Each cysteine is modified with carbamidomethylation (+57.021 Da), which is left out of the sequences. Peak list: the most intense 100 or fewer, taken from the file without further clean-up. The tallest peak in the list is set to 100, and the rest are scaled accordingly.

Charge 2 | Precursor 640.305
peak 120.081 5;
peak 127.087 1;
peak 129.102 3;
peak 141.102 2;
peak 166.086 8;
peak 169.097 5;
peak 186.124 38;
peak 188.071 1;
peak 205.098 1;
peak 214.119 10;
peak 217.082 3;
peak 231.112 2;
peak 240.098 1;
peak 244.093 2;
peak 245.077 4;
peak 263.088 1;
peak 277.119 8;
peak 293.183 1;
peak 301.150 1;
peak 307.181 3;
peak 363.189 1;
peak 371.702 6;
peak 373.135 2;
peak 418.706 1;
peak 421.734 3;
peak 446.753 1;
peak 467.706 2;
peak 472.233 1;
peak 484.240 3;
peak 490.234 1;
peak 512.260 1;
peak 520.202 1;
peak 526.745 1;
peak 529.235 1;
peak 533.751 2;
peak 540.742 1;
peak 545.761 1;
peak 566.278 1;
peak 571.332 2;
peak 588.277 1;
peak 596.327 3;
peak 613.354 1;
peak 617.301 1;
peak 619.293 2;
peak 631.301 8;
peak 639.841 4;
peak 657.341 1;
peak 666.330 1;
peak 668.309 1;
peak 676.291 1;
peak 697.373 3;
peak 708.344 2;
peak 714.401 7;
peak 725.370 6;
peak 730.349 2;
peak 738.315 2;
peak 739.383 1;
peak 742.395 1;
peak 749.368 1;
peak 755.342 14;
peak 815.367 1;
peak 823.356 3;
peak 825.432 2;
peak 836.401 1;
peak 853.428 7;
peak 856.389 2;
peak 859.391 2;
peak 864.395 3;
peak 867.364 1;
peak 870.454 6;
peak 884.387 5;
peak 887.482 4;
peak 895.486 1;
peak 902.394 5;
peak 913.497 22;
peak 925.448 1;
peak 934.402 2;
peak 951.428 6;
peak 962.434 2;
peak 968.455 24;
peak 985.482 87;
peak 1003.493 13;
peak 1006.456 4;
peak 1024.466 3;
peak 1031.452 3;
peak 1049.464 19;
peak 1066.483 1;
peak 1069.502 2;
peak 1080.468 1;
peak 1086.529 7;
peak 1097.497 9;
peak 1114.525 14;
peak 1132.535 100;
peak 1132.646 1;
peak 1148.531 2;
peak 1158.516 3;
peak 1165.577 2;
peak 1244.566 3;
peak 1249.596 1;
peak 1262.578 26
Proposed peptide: NVSRREQDEF, almost certain, 99%
Modified residues: none
Molecular formula: C52H82N18O20
Bond coverage: 8 of 9
Matched peaks:
120.081,Imm-F
166.086,y1
186.124,a2
214.119,b2
217.082,int. DE-CO
244.093,int. QD
245.077,int. DE
277.119,y2-H2O
301.150,b3
307.181,b5 2+
363.189,b6-NH3 2+
371.702,b6 2+
373.135,int. EQD
484.240,b8-H2O 2+
490.234,y7 2+
520.202,y4-H2O
529.235,int. REQD
533.751,y8 2+
596.327,b5-NH3
613.354,b5
631.301,precursor-H2O 2+
714.401,a6
725.370,b6-NH3
742.395,b6
823.356,y6
853.428,b7-NH3
870.454,b7
962.434,y7-NH3
968.455,b8-NH3
985.482,b8
1049.464,y8-NH3
1066.483,y8
1086.529,a9
1097.497,b9-NH3
1114.525,b9
1148.531,y9-NH3

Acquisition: Source species: Caenorhabditis elegans. The sample: strain: syp-4::ha(ie29); gfp::cosa-1(meIs8); genotype: HA-tagged SYP-4, GFP-tagged COSA-1; material: meiotic nuclei from germline; time: young adult (48 hours after L1); medium: peptone-enriched nematode growth medium with E. coli OP50; treatment: bait: anti-HA antibody (SYP-4::HA); extract: anti-HA immunoprecipitation, in-gel digestion. Enzyme used for proteolysis: chymotrypsin.